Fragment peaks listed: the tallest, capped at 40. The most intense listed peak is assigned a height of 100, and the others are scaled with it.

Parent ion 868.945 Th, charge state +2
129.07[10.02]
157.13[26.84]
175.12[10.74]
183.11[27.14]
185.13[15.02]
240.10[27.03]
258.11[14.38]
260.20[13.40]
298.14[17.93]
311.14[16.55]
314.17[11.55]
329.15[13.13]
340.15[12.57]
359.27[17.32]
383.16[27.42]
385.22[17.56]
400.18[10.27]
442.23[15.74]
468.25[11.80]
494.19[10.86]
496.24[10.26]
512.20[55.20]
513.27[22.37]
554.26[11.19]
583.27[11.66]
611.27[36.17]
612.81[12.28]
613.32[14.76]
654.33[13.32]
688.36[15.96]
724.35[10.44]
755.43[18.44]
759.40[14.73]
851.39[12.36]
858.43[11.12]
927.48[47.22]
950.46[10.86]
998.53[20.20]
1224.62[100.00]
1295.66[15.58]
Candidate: AIEQAPEAPAANAEVQK
Confidence: almost certain
Elemental formula: C74H121N21O27; Intensity explained: 56%; Backbone bonds with an ion: 8 of 16; Taxon: Drosophila melanogaster; Neutral mass: 1735.875 Da
Peak assignments: a2 = 157.13; b2 = 185.13; int. EQ-H2O = 240.10; int. EQ = 258.11; int. APE = 298.14; int. EQA-H2O = 311.14; b3 = 314.17; int. EQA = 329.15; b4 = 442.23; b5-NH3 = 496.24; b5 = 513.27; int. PAANAE = 554.26; y12²⁺ = 612.81; y12²⁺ 13C = 613.32; y6 = 688.36; y7 = 759.40; y9 = 927.48; y10 = 998.53; y12 = 1224.62; y13 = 1295.66

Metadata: Species: Drosophila melanogaster. The proteins underwent trypsin digestion. The instrument in this experiment was Q Exactive; ions were fragmented by HCD.